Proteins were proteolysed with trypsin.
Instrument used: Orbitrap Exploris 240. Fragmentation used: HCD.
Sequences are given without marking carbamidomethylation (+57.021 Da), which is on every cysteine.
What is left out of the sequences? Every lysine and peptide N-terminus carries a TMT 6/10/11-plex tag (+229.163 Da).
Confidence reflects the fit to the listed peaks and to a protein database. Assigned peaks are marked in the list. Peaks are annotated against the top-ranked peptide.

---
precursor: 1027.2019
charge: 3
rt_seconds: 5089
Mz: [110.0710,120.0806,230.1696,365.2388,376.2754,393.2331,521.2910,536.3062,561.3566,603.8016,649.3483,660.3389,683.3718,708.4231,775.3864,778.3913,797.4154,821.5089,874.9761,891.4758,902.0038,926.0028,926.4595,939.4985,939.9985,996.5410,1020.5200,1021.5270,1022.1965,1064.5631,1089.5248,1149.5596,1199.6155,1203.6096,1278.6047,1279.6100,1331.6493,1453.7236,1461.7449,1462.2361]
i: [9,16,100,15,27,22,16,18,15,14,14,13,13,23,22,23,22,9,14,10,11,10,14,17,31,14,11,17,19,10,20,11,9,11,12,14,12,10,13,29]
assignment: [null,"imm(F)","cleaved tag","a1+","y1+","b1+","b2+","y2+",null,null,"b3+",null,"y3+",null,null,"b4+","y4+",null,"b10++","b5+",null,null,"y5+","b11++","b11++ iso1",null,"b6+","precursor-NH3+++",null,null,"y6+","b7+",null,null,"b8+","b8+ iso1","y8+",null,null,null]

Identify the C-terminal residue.
It is lysine (K).

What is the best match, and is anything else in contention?
YQQELEEEIKELYENFCK (99%)

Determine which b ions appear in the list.
b1, b2, b3, b4, b5, b6, b7, b8, b10 and b11.

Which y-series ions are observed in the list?
y1, y2, y3, y4, y5, y6 and y8.

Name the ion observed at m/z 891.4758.
Ion: b5+. m/z: 891.4758. Corresponds to the first 5 residues (YQQEL), charge 1+.

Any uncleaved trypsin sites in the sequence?
1 (after K10).